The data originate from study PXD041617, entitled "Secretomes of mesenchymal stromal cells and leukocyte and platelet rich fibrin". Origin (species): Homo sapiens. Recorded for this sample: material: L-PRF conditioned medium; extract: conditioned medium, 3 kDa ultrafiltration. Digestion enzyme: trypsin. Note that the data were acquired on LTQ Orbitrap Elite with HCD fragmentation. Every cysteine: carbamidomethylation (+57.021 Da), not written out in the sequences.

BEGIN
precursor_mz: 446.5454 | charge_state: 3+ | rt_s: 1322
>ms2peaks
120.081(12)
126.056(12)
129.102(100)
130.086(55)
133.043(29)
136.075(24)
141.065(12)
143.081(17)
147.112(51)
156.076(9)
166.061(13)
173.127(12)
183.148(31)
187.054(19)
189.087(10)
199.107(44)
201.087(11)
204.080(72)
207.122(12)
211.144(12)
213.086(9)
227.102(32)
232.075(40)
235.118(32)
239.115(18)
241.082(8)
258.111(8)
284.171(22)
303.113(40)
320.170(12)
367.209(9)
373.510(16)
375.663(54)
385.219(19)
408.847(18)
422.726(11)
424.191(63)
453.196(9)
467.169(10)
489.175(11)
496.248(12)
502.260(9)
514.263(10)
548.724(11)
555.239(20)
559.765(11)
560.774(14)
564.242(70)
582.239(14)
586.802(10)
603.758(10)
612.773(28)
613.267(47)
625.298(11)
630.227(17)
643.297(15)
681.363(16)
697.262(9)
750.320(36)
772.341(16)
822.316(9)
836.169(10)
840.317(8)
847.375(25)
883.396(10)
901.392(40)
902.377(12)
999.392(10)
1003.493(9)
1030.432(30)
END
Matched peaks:
  147.112 y1
  284.171 y2
  385.219 y3
  514.263 y4
  643.297 y5
  772.341 y6
  901.392 y7
  1030.432 y8
  564.242 y9++
  612.773 y10++
  211.144 b2
  129.102 y1-H2O
  130.086 y1-NH3
  367.209 y3-H2O
  496.248 y4-H2O
  625.298 y5-H2O
  555.239 y9-H2O++
  603.758 y10-H2O++
  183.148 a2
  453.196 int(PPEE)
  582.239 int(PPEEE)
First choice: LPPEEEEETHK
Assignment confidence: 0.99
Lower-ranked matches: none
Theoretical neutral mass: 1336.6147 Da; Intensity explained: 38%; Protein match: Trem-like transcript 1 protein (TREML1, Q86YW5); Species: Homo sapiens; Measured neutral mass: 1336.614 Da; Peptide ends: one end was not made by the enzyme; Residues the ladder does not order: none